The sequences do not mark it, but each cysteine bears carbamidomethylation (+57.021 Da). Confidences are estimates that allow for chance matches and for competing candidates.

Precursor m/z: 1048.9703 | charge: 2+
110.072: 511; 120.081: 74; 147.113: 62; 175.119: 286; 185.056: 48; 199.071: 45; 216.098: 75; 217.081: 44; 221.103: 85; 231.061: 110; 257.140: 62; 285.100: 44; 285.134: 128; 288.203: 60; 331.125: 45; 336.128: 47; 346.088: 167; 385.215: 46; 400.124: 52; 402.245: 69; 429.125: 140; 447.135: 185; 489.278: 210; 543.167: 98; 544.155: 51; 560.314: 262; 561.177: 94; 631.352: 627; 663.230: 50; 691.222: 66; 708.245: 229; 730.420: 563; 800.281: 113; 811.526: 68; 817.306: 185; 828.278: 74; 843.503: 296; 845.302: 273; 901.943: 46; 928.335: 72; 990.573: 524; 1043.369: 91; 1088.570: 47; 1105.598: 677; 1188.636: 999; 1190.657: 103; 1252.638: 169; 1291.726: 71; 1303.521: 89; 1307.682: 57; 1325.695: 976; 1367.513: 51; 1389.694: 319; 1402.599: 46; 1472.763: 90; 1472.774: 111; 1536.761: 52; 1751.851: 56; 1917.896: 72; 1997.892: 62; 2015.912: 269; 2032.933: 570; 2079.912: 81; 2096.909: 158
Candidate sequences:
1) DDDTNFHM[+15.9949]DFIVAASNLR, firm
Modified residues: oxidation on M8
Chemical formula: C89H133N25O32S
Calculated mass: 2095.9269 Da
Error: -0.4 ppm
Bonds covered: 16 of 17
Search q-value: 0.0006
Labelled peaks: 1188.636 = y11-CH4SO+ | 1325.695 = y12-CH4SO+ | 1105.598 = y10+ | 631.352 = y6+ | 730.420 = y7+ | 990.573 = y9+ | 110.072 = immonium H | 1389.694 = y12+ | 843.503 = y8+ | 175.119 = y1+ | 845.302 = b7+ | 560.314 = y5+ | 708.245 = b6+ | 489.278 = y4+ | 817.306 = a7+ | 447.135 = b4+ | 1252.638 = y11+ | 346.088 = b3+ | 2096.909 = precursor+ | 429.125 = b4-H2O+ | 285.134 = int FH | 231.061 = b2+ | 543.167 = b5-H2O+ | 561.177 = b5+ | 1043.369 = b9-CH4SO+ | 1472.763 = y13-CH4SO+ | 1303.521 = b11-CH4SO+ | 216.098 = int TN | 120.081 = immonium F | 828.278 = b7-NH3+ | 1917.896 = y17-CH4SO+ | 928.335 = b8-CH4SO+ | 402.245 = y3+ | 691.222 = b6-NH3+ | 257.140 = int FH-CO | 288.203 = y2+ | 1751.851 = y15+ | 1536.761 = y13+ | 400.124 = int HM[+15.9949]D | 544.155 = b5-NH3+ | 1367.513 = b11+ | 1088.570 = y10-NH3+ | 385.215 = y3-NH3+ | 1402.599 = b12-CH4SO+ | 199.071 = int DT-H2O | 331.125 = int DTN | 285.100 = int HM[+15.9949] | 217.081 = int DT

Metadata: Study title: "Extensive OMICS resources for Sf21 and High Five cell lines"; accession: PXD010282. The study's record names Spodoptera frugiperda and Trichoplusia ni. Sample details: strain: Sf21; material: cells; extract: tryptic peptides, high pH reversed-phase prefractionated; method: MaxQuant Andromeda peak list, HCD FTMS. Peptides were produced with trypsin as the protease. The software merged each recognised isotope cluster into one peak at charge 1.